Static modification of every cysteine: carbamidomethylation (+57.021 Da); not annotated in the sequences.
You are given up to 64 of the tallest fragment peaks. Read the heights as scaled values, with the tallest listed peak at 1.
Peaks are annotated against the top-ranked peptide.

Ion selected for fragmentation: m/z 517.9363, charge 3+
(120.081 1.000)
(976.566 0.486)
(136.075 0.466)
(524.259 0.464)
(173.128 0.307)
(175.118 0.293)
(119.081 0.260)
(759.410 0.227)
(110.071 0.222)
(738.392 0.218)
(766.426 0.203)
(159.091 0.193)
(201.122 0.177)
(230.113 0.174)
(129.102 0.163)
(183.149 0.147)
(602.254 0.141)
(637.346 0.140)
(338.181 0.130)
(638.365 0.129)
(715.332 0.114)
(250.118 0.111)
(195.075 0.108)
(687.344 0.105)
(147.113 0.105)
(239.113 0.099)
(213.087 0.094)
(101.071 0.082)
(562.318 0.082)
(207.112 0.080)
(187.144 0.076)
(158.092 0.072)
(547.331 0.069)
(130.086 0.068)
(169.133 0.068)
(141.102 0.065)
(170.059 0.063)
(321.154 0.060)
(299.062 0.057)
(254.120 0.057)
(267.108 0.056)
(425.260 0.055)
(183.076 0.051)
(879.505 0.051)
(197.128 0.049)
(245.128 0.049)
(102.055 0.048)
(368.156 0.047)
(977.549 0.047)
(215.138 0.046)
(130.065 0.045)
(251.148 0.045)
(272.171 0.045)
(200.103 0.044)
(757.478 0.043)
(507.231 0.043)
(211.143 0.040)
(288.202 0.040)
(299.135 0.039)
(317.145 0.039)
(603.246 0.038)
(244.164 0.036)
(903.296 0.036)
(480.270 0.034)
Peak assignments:
102.055	imm(E)
110.071	imm(H)
136.075	imm(Y)
158.092	y1-NH3
159.091	imm(W)
175.118	y1
207.112	a2
254.120	y3-NH3 2+
321.154	y2-NH3
338.181	y2
368.156	internal THE
507.231	y3-NH3
524.259	y3
602.254	b5
637.346	y4
687.344	a6
715.332	b6
738.392	y5
Interpretation: AYTHEIVTLWYR
Confidence: 99%
Modifications: none | Precursor error: -0.7 ppm | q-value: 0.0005 | Observed mass: 1550.787 Da

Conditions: Material from Saccharomycopsis capsularis was analysed. Sample conditions: strain: CBS5638; material: cells; time: 3 days (vegetative growth); medium: YPD agar. Proteolysis: trypsin. For these measurements the instrument was Q Exactive. Note that fragments of known charge are reported as if singly charged.